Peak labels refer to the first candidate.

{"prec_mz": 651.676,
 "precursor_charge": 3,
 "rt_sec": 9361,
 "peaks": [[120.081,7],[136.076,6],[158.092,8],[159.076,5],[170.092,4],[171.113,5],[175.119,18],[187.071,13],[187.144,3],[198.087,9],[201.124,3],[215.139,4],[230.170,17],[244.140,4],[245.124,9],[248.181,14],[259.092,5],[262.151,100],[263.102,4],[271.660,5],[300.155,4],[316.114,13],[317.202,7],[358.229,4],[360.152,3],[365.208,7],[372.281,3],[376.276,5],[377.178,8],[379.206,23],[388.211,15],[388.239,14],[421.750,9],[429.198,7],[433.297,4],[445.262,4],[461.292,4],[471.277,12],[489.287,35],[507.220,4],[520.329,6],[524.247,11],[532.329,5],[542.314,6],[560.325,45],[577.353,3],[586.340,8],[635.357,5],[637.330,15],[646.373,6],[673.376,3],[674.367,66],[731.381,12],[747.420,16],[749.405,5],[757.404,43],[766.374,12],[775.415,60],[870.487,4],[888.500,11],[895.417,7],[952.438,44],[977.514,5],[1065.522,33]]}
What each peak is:
mz,ion
262.151,y2
674.367,b5
775.415,b6
560.325,b4
952.438,y8
757.404,b6-H2O
489.287,b3
1065.522,y9
175.119,y1
230.170,intact tag
747.420,a6
637.330,y5
388.239,b2
187.071,GE internal
316.114,GEE internal
766.374,y6
471.277,b3-H2O
888.500,b7
524.247,y4
245.124,y2-NH3
377.178,y3
158.092,y1-NH3
120.081,immonium F
317.202,b1
895.417,y7
429.198,LGEE internal
542.314,b4-H2O
646.373,a5
259.092,EE internal
532.329,a4
171.113,LG internal
159.076,GE-CO internal
244.140,y2-H2O
507.220,y4-NH3
461.292,a3
215.139,TI internal
300.155,LGE internal
263.102,FD internal
870.487,b7-H2O
187.144,TI-CO internal
360.152,y3-NH3
Candidate sequences:
1. [TMT6plex]-SATANTILGEEIFDSR 0.99
Formula: C81[13C]4H138N21[15N]O30; Bond coverage: 15 of 15; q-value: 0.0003; Order taken from the database: none

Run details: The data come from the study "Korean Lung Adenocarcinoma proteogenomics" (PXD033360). The specimen is from Homo sapiens. Recorded for this sample: material: lung tissue; clinical group: never-smoker lung adenocarcinoma without EGFR or ALK alteration; extract: tryptic peptides, high-pH reversed-phase fraction, global proteome; fraction: 6. Protein cleavage by trypsin. Fragmentation was carried out by HCD, with Q Exactive as the instrument.